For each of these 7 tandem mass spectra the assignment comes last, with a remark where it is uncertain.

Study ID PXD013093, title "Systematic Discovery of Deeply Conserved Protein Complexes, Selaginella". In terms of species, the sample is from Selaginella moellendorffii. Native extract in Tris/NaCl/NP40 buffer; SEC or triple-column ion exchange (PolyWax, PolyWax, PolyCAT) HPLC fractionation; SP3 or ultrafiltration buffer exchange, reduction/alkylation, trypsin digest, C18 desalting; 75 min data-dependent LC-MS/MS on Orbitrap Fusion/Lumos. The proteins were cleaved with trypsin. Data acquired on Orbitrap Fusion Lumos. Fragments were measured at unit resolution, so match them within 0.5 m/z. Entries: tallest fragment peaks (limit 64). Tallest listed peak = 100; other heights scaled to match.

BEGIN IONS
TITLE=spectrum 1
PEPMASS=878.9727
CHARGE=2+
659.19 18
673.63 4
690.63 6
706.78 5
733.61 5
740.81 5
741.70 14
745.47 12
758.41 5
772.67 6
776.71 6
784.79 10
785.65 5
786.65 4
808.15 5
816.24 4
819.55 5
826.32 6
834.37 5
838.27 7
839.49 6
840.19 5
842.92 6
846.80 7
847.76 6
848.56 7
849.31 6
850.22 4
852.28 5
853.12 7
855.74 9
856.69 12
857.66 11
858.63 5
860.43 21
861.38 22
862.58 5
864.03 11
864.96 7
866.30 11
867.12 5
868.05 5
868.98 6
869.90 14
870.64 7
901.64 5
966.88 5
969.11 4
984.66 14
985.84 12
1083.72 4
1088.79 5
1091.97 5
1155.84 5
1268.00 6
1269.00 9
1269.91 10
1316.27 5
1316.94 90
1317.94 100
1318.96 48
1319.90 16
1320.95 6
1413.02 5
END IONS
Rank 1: AISQAIRDEVAQEVAR isolated at M+1, tentative, 60%
Annotation: b9 984.66; b10 1083.72

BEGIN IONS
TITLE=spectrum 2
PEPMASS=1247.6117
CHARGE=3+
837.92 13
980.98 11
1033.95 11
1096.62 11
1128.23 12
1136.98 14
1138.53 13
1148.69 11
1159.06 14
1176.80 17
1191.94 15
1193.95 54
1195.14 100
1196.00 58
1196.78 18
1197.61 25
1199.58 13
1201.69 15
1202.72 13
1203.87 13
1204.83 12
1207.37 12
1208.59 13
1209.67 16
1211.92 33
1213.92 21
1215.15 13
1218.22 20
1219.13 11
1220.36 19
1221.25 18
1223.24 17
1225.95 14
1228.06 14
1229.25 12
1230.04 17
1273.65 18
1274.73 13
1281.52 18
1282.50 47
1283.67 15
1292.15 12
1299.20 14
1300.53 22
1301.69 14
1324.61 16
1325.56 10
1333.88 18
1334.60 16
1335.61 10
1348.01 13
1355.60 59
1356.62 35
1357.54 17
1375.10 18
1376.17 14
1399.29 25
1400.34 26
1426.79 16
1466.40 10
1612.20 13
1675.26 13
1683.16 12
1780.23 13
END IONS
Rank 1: unidentified

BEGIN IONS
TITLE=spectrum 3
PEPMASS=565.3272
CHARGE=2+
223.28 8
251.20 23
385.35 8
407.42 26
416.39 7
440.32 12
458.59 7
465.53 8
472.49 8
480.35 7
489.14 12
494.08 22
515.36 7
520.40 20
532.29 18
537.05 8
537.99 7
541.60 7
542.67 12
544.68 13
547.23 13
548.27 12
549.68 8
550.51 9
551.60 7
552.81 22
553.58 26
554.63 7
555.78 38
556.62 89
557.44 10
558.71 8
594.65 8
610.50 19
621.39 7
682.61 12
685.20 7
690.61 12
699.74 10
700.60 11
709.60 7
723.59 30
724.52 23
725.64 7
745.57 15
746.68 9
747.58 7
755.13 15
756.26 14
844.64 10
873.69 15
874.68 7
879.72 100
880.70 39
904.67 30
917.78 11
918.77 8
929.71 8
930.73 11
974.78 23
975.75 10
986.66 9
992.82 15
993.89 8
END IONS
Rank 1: HLGVIGLGGLGH, confident, 99%
Chemical formula: C51H84N16O13
Theoretical neutral mass: 1128.6404 Da
Precursor mass error: -0.5 ppm
Matched intensity: 48%
Annotation: a2 223.28; b2 251.20; b4 407.42; y5 440.32; b5 520.40; y6 553.58; y6 iso1 554.63; parent-H2O++ 556.62; y7 610.50; b7 690.61; y8 723.59; y10 879.72; y10 iso1 880.70; b10 917.78; b10 iso1 918.77; b11 974.78; b11 iso1 975.75; y11 992.82; y11 iso1 993.89

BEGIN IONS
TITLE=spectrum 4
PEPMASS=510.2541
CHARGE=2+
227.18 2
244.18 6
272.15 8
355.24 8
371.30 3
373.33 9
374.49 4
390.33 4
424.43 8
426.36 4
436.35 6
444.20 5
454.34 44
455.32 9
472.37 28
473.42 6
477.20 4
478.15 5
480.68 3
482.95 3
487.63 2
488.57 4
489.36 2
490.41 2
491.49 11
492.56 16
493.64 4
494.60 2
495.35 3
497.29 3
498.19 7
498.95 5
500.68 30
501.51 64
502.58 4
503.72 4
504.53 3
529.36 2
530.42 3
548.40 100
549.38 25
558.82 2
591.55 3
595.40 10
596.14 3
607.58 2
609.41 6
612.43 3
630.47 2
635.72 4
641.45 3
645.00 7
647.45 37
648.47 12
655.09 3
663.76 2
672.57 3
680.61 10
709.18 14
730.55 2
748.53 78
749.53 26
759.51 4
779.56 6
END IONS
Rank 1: N[Deamidated]GVTVGTEGGK, confident, 98%
Chemical formula: C41H70N12O18
Theoretical neutral mass: 1018.4931 Da
Precursor mass error: +0.5 ppm
Matched intensity: 66%
Annotation: b3 272.15; b4-H2O 355.24; b4 373.33; y4 390.33; b5-H2O 454.34; b5 472.37; y5 491.49; parent-H2O++ 501.51; b6 529.36; y6-H2O 530.42; y6 548.40; y6 iso1 549.38; b7-H2O 612.43; y7 647.45; y7 iso1 648.47; y8-H2O 730.55; y8 748.53; y8 iso1 749.53; b8 759.51

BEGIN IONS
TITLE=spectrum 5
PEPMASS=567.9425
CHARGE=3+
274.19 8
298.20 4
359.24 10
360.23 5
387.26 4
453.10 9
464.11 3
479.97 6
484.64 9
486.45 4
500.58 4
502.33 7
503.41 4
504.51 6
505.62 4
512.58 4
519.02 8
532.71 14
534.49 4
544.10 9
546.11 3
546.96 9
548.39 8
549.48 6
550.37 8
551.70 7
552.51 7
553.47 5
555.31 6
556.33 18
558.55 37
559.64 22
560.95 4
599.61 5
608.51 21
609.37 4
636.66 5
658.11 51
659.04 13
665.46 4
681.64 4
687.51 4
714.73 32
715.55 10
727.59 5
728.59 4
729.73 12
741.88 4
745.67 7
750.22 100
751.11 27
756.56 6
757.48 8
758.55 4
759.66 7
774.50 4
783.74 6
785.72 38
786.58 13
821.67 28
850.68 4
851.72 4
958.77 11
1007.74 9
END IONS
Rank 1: MAALVEVHNAVEM[Oxidation]DR isolated at M+1, fairly confident, 95%
Chemical formula: C70H117N21O24S2
Theoretical neutral mass: 1699.8022 Da
Matched intensity: 39%
Annotation: b3 274.19; a4 359.24; b4 387.26; b10++ 519.02; y9++ 544.10; y10++ 608.51; y11++ 658.11; y12++ 714.73; y13++ 750.22; y14++ 785.72

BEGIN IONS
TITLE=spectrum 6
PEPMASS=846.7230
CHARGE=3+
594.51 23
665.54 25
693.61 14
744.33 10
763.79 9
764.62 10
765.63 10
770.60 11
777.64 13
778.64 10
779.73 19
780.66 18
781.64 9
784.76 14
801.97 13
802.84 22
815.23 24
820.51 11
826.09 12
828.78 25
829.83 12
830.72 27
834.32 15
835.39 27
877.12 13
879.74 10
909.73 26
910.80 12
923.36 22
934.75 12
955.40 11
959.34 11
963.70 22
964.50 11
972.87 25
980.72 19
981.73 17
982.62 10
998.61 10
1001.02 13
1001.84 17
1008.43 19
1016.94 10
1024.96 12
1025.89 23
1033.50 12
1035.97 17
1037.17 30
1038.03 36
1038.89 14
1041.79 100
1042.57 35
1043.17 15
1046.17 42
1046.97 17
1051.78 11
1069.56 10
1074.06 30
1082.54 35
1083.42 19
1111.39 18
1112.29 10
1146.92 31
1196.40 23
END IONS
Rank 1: GRDDEWSPEDLDAAAESVGYGAVK isolated at M+1, confident, 99%
Chemical formula: C108H161N29O42
Theoretical neutral mass: 2536.1354 Da
Matched intensity: 27%
Annotation: y6 594.51; y7 693.61; b14++ 779.73; b15++ 815.23; b16++ 879.74; y9 909.73; y9 iso1 910.80; b17++ 923.36; b18++ 972.87; y10 980.72; b19++ 1001.02; y11 1051.78; b20++ 1082.54; b21++ 1111.39; b22++ 1146.92; b23++ 1196.40

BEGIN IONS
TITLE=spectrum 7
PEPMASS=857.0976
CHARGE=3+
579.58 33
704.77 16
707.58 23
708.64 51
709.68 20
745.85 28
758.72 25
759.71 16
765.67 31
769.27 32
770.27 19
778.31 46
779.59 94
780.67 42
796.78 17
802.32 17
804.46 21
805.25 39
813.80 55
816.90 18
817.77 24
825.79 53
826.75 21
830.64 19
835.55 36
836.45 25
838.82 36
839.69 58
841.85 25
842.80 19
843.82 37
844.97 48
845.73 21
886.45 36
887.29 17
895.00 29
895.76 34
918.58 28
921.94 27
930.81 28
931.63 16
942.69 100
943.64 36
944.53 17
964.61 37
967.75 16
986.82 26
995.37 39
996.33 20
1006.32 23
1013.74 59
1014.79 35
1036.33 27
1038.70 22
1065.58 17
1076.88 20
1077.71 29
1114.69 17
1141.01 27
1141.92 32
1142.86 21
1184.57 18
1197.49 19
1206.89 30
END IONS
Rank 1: GKTPITQQLAGESN[Deamidated]EAYAEYQLR isolated at M+1, leaning, 75% / GKTPITQQLAGESNEAYAEYQLR isolated at M+2, doubtful, 10%
Annotation under the best match: y4 579.58; y5 708.64; y5 iso1 709.68; y6 779.59; y6 iso1 780.67; b17++ 895.76; y7 942.69; y7 iso1 943.64; b9 967.75; y8 1013.74; y8 iso1 1014.79; b10 1038.70; y20++ 1141.92; b12-H2O 1206.89